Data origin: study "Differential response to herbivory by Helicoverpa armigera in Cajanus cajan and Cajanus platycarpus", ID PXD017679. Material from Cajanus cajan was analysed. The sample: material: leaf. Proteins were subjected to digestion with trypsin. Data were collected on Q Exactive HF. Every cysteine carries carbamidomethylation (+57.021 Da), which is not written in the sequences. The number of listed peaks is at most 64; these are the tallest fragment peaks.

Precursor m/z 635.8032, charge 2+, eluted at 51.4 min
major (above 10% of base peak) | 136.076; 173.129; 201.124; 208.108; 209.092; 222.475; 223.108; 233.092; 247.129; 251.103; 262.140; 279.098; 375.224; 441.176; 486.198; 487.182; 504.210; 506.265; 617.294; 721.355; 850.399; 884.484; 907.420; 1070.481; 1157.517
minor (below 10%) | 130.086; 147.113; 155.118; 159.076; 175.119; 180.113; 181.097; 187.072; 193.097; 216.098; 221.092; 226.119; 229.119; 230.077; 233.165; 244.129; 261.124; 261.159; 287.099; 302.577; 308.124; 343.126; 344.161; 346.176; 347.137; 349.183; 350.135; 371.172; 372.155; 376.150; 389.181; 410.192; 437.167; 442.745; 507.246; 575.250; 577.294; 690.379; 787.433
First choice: LSYGESQMLDK - almost certain
Mods: none; Molecular formula: C54H87N13O20S; Theoretical neutral mass: 1269.5911 Da; Intensity explained: 58%; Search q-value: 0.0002; From protein: V-type proton ATPase subunit (KK1_008474, A0A151TQD0); Protein positions: 281-291; Species: Cajanus cajan
Ions assigned:
130.086  y1-17
136.076  imm Y
147.113  y1
159.076  internal GE-28
173.129  a2
187.072  internal GE
193.097  internal YG-28
201.124  b2
216.098  internal SQ
221.092  internal YG
223.108  internal SY-28
229.119  internal LD
233.092  internal SY-18
244.129  y2-18
251.103  internal SY
262.140  y2
308.124  internal SYG
346.176  b3-18
347.137  internal SQM
350.135  internal YGE
375.224  y3
437.167  internal SYGE
506.265  y4
617.294  y5-17
721.355  y6
850.399  y7
907.420  y8
1070.481  y9
1157.517  y10